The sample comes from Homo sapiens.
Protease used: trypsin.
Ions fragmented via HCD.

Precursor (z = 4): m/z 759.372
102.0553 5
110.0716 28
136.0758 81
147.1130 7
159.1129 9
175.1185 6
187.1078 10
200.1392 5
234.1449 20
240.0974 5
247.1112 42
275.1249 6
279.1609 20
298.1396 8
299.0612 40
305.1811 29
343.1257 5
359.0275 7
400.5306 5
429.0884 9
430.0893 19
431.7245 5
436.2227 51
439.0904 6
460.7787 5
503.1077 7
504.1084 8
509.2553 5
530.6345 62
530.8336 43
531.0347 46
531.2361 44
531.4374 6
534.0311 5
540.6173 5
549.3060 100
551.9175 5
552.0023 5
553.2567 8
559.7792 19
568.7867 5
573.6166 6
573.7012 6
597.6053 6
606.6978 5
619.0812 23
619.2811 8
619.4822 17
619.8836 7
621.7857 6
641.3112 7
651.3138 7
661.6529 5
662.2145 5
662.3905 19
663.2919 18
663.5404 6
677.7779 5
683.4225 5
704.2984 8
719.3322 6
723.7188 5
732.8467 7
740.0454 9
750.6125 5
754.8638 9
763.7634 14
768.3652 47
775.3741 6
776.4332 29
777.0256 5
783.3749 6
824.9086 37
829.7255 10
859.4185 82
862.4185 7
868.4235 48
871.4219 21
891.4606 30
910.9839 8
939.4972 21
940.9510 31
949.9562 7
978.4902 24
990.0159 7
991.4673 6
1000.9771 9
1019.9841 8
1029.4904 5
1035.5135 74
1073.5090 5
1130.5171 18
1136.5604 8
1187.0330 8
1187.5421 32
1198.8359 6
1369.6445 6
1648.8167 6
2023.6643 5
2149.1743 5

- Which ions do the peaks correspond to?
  {"147.11": "y1", "234.14": "y2", "305.18": "y3", "436.22": "y4", "549.31": "y5", "662.39": "y6", "776.43": "y7", "891.46": "y8", "978.49": "y9", "1035.51": "y10", "1136.56": "y11", "568.79": "y11(2+)", "187.11": "b2", "651.31": "b11(2+)", "732.85": "b12(2+)", "768.37": "b13(2+)", "1648.82": "b14", "824.91": "b14(2+)", "868.42": "b15(2+)", "949.96": "b16(2+)", "1187.03": "b21(2+)", "509.26": "y10-18(2+)", "559.78": "y11-18(2+)", "641.31": "y12-18(2+)", "298.14": "b3-18", "859.42": "b15-18(2+)", "940.95": "b16-18(2+)", "991.47": "b17-18(2+)", "1019.98": "b18-18(2+)", "159.11": "a2", "754.86": "precursor-18(4+)", "102.06": "imm(E)", "110.07": "imm(H)", "136.08": "imm(Y)"}

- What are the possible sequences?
  VSEIEQNHLHNYALSYTGSDNIIMASK 99%

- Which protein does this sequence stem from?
  Zinc finger and BTB domain-containing protein 26 (ZBTB26, Q9HCK0), residues 229 to 255.

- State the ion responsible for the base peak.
  m/z 549.3060 = y5; the last 5 residues (IMASK), charge 1+.

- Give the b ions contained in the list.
  b2, b11, b12, b13, b14, b15, b16 and b21.

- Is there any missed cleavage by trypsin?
  Missed sites: 0.